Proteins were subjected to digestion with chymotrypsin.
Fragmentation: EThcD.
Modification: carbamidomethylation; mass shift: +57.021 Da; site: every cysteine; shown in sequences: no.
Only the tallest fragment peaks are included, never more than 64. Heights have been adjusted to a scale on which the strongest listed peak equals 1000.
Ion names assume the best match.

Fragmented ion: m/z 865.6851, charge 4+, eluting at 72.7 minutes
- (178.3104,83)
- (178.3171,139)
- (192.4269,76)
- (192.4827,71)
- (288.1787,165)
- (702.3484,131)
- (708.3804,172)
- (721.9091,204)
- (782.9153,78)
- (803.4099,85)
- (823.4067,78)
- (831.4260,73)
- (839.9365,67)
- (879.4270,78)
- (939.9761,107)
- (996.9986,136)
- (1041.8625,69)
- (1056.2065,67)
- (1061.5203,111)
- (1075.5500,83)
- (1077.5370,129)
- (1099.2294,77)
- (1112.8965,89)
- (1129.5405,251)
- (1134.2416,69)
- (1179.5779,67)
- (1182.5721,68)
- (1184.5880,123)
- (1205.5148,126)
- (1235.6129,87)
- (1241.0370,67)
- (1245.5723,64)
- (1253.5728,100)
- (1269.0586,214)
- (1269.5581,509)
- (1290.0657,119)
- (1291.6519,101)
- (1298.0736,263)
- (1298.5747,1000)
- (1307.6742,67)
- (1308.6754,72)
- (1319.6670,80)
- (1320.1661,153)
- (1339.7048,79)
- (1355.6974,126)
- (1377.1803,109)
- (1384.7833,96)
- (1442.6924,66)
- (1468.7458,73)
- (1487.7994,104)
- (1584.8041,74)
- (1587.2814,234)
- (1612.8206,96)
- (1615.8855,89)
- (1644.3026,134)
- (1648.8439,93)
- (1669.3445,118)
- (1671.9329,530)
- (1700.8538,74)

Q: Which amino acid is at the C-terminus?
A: That is tyrosine (Y).

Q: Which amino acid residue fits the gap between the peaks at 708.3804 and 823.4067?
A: With a residue mass of 115.0269, aspartate (D) matches the gap of 115.0263.

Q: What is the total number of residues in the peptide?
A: 29 amino acid residues.

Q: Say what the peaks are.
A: c2 at 288.1787; c5 at 708.3804; c12²⁺ at 782.9153; c6 at 823.4067; b13²⁺ at 831.4260; c13²⁺ at 839.9365; z8 at 879.4270; c15²⁺ at 939.9761; c16²⁺ at 996.9986; c17²⁺ at 1061.5203; c27³⁺ at 1075.5500; z19²⁺ at 1077.5370; c28³⁺ at 1099.2294; c9 at 1179.5779; c19²⁺ at 1184.5880; c21²⁺ at 1291.6519; c10 at 1307.6742; c10 13C at 1308.6754; z23²⁺ at 1319.6670; z23²⁺ 13C at 1320.1661; z12 at 1339.7048; z24²⁺ at 1377.1803; z13 at 1468.7458; z27²⁺ at 1587.2814; c27²⁺ at 1612.8206; z28²⁺ at 1644.3026

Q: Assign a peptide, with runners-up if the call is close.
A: {"RNKYEDEINKRTNAENEFVTIKKDVDGAY": "secure"}

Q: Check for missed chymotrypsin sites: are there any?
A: It contains 2, located after Y4 and F18.

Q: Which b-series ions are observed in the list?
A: b13.

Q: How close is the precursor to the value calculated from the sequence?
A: Calculated m/z 865.6839 implies an error of +1.3 ppm.

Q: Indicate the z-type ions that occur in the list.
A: z8, z12, z13, z19, z23, z24, z27 and z28.